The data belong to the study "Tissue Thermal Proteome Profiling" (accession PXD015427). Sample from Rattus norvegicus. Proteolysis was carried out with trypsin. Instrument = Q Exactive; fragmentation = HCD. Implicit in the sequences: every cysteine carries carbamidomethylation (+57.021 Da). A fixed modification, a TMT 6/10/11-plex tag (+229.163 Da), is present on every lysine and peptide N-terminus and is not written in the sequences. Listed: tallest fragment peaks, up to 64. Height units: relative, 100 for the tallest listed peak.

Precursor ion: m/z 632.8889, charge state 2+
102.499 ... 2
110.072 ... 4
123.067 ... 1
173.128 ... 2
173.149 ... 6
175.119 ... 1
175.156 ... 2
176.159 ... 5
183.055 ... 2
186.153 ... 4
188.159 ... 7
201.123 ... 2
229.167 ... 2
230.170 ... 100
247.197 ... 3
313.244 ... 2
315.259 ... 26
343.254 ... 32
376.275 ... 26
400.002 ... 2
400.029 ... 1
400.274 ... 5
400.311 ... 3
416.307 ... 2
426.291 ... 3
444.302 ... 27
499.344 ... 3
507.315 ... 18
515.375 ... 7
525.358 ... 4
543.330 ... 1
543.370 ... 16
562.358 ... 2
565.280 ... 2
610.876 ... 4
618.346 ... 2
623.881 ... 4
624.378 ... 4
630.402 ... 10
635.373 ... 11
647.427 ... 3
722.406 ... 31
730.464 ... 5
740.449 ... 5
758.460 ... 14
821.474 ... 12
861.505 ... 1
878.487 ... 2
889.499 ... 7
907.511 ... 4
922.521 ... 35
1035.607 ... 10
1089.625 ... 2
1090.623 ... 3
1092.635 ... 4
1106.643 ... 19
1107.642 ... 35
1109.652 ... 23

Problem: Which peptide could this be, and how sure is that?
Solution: ITVSQMK
Confidence: 0.99

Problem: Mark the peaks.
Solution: y1 (376.28), y2 (507.32), y3 (635.37), y4 (722.41), y5 (821.47), y6 (922.52), b1 (343.25), b2 (444.30), b3 (543.37), b4 (630.40), b5 (758.46), b6 (889.50), y3-NH3 (618.35), b2-H2O (426.29), b3-H2O (525.36), b5-H2O (740.45), a1 (315.26), a2 (416.31), a3 (515.38), a5 (730.46), a6 (861.51), precursor-H2O 2+ (623.88), precursor-NH3 2+ (624.38), TV-CO internal (173.13), TV internal (201.12), intact tag (230.17)